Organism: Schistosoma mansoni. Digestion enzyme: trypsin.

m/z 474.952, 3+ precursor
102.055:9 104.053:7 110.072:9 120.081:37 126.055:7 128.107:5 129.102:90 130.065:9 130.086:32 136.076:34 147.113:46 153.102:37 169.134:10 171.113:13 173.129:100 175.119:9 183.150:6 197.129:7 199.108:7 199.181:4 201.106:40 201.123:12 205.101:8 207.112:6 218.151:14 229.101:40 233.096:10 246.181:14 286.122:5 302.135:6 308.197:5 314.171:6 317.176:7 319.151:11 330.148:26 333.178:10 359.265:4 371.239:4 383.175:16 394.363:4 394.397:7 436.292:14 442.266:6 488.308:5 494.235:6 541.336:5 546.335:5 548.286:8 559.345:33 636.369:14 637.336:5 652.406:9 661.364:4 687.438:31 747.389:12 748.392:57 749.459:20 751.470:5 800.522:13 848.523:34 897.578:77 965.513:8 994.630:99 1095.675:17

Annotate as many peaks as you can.
147.113 is y1 +K | 246.181 is y2 +V | 359.265 is y3 +I | 488.308 is y4 +E | 559.345 is y5 +A | 687.438 is y6 +K | 800.522 is y7 +L | 897.578 is y8 +P | 994.630 is y9 +P | 1095.675 is y10 +T | 197.129 is b2 +VP | 129.102 is y1-H2O | 130.086 is y1-NH3 | 541.336 is y5-H2O | 169.134 is a2 | 308.197 is int PPL | 314.171 is int AEI | 330.148 is int PMT | 436.292 is int PPLK | 442.266 is int LKAE | 636.369 is int PPLKAE | 637.336 is int PMTPPL | 652.406 is int PLKAEI | 102.055 is immonium E | 104.053 is immonium M

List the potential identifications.
1) VPMTPPLKAEIVK, confident

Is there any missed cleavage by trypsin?
Yes, 1: after K8.

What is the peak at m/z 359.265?
The peak at m/z 359.265 belongs to y3, i.e. the last 3 residues (IVK), charge 1+.